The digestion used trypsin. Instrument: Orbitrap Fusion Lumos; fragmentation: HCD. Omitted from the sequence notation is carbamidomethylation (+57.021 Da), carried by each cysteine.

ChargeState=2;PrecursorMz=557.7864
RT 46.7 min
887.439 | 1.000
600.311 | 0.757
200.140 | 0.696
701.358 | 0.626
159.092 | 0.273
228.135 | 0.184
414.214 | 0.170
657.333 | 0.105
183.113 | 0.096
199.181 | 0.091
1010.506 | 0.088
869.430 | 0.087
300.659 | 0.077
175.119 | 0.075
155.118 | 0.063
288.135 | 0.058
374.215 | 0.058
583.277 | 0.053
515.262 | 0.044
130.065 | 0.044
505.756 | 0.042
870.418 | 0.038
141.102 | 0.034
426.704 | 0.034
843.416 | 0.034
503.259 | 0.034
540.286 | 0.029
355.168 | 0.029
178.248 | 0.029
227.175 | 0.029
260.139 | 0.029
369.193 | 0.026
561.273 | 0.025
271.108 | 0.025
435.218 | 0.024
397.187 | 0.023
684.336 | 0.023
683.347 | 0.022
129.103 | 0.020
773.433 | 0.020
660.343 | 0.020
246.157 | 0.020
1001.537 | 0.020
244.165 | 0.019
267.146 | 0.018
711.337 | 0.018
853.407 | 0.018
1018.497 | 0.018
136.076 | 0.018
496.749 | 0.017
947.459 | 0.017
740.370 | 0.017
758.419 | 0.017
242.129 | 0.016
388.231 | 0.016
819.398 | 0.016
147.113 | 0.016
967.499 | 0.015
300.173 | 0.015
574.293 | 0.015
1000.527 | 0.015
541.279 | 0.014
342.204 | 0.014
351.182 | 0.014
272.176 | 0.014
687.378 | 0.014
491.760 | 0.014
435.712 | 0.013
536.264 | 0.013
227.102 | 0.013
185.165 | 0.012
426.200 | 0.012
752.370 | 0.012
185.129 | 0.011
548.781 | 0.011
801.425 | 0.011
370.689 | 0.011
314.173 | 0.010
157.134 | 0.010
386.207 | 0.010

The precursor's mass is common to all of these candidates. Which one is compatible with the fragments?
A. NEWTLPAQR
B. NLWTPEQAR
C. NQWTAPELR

Chosen: B (NLWTPEQAR). Series b and y, matched ions: 3 for A, 13 for B and 2 for C.

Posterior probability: 0.99
Fragment annotation: Imm-W at 159.092 | y1 at 175.119 | a2 at 200.140 | internal PE at 227.102 | b2 at 228.135 | y2 at 246.157 | internal WT-CO at 260.139 | internal LW-CO at 272.176 | internal WT at 288.135 | internal LW at 300.173 | y5++ at 300.659 | y6++ at 351.182 | y3 at 374.215 | b3-NH3 at 397.187 | b3 at 414.214 | internal PEQA at 426.200 | y7-H2O++ at 435.218 | y7-NH3++ at 435.712 | y8-H2O++ at 491.760 | y4 at 503.259 | b4 at 515.262 | p-H2O++ at 548.781 | y5 at 600.311 | y6-H2O at 683.347 | y6-NH3 at 684.336 | y6 at 701.358 | y7-NH3 at 870.418 | y7 at 887.439 | y8 at 1000.527